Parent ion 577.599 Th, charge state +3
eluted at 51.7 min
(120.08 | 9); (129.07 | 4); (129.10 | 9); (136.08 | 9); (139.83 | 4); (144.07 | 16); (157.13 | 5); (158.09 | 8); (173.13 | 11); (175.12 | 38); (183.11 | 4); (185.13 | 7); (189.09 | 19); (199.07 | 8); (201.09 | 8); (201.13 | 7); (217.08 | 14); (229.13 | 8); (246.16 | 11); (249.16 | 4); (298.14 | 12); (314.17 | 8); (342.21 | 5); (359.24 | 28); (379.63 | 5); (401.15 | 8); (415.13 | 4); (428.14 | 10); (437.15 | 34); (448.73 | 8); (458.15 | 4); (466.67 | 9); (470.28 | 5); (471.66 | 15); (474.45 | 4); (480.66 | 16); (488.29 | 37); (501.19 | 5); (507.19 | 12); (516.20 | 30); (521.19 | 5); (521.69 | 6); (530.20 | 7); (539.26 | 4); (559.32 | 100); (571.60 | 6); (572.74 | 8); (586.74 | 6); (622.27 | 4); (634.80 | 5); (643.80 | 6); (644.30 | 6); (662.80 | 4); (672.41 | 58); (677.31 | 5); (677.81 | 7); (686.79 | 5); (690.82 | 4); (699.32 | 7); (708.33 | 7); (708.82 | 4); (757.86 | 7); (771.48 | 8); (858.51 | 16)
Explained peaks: 157.13 -> int(IA-CO); 158.09 -> y1-NH3; 173.13 -> int(TV-CO); 175.12 -> y1; 183.11 -> int(TV-H2O); 185.13 -> int(IA); 189.09 -> a2; 199.07 -> b2-H2O; 201.09 -> int(AE); 201.13 -> int(TV); 217.08 -> b2; 229.13 -> y2-NH3; 246.16 -> y2; 298.14 -> b3-H2O; 314.17 -> int(IAE); 342.21 -> y3-NH3; 359.24 -> y3; 470.28 -> y4-H2O; 488.29 -> y4; 539.26 -> y15^3; 559.32 -> y5; 571.60 -> p-H2O^3; 634.80 -> y12-H2O^2; 643.80 -> y12^2; 644.30 -> y12^2 M+1; 672.41 -> y6; 699.32 -> y13-H2O^2; 708.33 -> y13^2; 757.86 -> y14^2; 771.48 -> y7; 858.51 -> y8
Likeliest peptide: DTVETSSDSVIAEIAR, carrying a calcium ion in place of two protons (+37.947 Da) at an undetermined site 90%
Measured neutral mass: 1729.775 Da

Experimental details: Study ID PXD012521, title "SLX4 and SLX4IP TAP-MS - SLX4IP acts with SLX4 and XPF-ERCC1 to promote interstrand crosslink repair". The sample analysed here came from Homo sapiens. Sample conditions: strain: HEK293T; material: cells; genotype: stable expression of C-terminal SFB-tagged SLX4IP; treatment: untreated; extract: tandem affinity purification (streptavidin and S-protein beads). For digestion, trypsin was used. Spectra were recorded on Q Exactive using HCD fragmentation.